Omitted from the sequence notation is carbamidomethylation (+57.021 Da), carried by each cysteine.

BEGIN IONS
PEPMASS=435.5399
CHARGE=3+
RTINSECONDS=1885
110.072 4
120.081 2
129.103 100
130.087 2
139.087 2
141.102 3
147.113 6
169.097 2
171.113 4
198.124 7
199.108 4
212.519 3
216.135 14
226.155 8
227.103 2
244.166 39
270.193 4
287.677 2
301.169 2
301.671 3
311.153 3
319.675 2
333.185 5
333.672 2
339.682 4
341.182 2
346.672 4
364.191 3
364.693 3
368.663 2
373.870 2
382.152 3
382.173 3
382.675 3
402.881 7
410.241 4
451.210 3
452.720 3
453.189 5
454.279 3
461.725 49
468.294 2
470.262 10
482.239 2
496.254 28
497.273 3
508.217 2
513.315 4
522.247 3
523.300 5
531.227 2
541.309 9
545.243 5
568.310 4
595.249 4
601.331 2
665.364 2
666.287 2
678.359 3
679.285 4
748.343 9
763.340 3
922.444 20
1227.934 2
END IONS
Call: SKPS[Phospho]FHAPEPK (0.99)
Chemical formula: C56H86N15O19P
Monoisotopic mass: 1303.5962 Da
Mass error: +1.3 ppm
Protein match: Mitogen-activated protein kinase kinase kinase kinase 4 (MAP4K4, O95819)
Location: 547-557
Species: Homo sapiens
Order not fixed by the main ion series: S1-K2, P3-F5, H6-A7, P8-E9
Peak identities:
129.10  y1-H2O
244.17  y2
496.25  y9-H3PO4++
216.14  b2
470.26  y4
226.16  y2-H2O
198.12  b2-H2O
402.88  p-H3PO4+++
147.11  y1
545.24  y9++
110.07  H immonium
339.68  y6++
199.11  b2-NH3
678.36  y6
531.23  b9++
482.24  b9-H3PO4++
333.67  b6-H3PO4++
130.09  y1-NH3
120.08  F immonium

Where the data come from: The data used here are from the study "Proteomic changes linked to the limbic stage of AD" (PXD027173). The sample under study is from Homo sapiens. Sample conditions: material: brain tissue, entorhinal cortex; clinical group: Alzheimer's disease (Braak stage III-IV); extract: Fe(III)-IMAC phosphopeptide enrichment. Enzymatic digestion was performed using trypsin. Instrument: Q Exactive HF (fragmentation by HCD).